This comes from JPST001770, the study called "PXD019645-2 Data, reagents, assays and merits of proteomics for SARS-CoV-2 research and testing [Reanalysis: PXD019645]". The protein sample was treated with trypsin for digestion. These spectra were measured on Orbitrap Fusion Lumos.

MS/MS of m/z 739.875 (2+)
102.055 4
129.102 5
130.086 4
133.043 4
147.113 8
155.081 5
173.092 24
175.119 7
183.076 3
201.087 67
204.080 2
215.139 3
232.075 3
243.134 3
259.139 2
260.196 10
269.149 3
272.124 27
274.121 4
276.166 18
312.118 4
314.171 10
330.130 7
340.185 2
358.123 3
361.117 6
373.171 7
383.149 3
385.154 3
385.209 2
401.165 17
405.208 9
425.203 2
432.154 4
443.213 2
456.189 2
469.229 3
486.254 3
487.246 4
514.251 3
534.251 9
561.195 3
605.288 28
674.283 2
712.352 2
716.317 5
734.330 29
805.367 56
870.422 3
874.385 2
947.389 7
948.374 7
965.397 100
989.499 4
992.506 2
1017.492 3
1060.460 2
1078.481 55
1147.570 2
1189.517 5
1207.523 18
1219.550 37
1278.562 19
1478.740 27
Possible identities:
- LGC[Carbamidomethyl]RPQTGFSDIK (confidence 0.90)
Mods: carbamidomethylation on C3; Monoisotopic mass: 1477.7347 Da; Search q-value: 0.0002; Stretches of unproven order: L1-R4, P5-Q6, T7-G8, S10-D11
What each peak is: y(1)-H2O 129.102, y(1)-NH3 130.086, Imm-C(cam) 133.043, y(1) 147.113, y(2) 260.196, b(4)-H2O 469.229, b(4) 487.246, b(6) 712.352, b(8) 870.422, a(9) 989.499, y(9) 992.506, b(9) 1017.492, b(11) 1219.550, precursor 1478.740